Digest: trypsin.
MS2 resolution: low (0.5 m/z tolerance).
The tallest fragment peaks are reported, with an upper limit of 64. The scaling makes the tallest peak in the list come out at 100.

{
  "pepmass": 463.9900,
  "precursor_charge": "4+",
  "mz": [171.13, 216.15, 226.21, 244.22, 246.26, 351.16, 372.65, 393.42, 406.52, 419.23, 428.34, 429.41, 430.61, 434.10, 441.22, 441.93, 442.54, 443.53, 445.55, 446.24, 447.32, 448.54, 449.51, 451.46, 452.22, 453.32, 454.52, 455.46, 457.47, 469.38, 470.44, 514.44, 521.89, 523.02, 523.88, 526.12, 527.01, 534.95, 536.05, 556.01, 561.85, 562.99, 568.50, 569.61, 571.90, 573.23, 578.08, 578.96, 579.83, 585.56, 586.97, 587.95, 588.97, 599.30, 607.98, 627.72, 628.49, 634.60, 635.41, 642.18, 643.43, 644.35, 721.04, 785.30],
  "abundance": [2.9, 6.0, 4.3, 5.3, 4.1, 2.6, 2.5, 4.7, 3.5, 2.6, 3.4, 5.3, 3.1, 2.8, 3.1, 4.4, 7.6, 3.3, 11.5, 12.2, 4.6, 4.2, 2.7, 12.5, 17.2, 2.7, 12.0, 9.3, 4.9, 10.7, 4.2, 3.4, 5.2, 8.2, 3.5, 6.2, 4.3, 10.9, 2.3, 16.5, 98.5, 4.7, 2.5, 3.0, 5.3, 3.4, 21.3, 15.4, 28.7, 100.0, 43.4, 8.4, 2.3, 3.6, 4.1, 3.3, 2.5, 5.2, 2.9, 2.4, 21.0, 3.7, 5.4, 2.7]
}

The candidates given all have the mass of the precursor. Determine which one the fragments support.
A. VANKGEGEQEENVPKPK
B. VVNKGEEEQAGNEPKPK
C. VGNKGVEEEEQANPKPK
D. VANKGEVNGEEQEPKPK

The answer is A.

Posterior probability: 99%
Marked peaks:
b2: 171.13
y2: 244.22
b5-H2O or y4-NH3: 452.22
y4: 469.38
y9 2+: 534.95
y15 3+: 561.85
y5: 568.50
y16 3+: 585.56
b12 2+: 643.43